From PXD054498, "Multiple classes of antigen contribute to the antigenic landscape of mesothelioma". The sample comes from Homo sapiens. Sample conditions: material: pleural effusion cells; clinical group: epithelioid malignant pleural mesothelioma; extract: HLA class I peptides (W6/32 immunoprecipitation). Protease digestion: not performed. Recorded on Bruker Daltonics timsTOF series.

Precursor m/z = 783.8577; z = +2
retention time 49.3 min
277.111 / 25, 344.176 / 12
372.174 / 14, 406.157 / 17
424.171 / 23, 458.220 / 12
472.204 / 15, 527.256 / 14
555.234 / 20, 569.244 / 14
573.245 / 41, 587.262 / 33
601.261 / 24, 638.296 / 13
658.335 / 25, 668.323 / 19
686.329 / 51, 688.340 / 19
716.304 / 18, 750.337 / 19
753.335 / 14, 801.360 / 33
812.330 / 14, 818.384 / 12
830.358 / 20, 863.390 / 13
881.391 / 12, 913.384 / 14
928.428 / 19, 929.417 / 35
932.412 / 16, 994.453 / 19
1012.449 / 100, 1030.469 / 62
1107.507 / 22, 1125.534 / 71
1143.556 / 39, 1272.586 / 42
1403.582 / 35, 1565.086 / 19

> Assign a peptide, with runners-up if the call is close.
* VTQDELDQTLEEF (99%)

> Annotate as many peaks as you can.
- y(2)-H2O, 277.111
- TLE internal, 344.176
- LEE internal, 372.174
- y(3)-H2O, 406.157
- y(3), 424.171
- LDQT internal, 458.220
- b(5)-H2O, 555.234
- b(5), 573.245
- y(5), 638.296
- a(6), 658.335
- b(6)-H2O, 668.323
- b(6), 686.329
- b(7), 801.360
- y(7)-H2O, 863.390
- y(7), 881.391
- b(8), 929.417
- y(8), 994.453
- b(9)-H2O, 1012.449
- b(9), 1030.469
- b(10)-H2O, 1125.534
- b(10), 1143.556
- b(11), 1272.586

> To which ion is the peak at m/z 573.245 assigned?
What appears at m/z 573.245 is b(5), namely the first 5 residues (VTQDE), charge 1+.

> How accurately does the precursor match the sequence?
The computed m/z is 783.8621; the error is therefore -5.6 ppm.

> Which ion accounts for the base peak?
Identity of m/z 1012.449: b(9)-H2O - the first 9 residues (VTQDELDQT), charge 1+ after loss of water.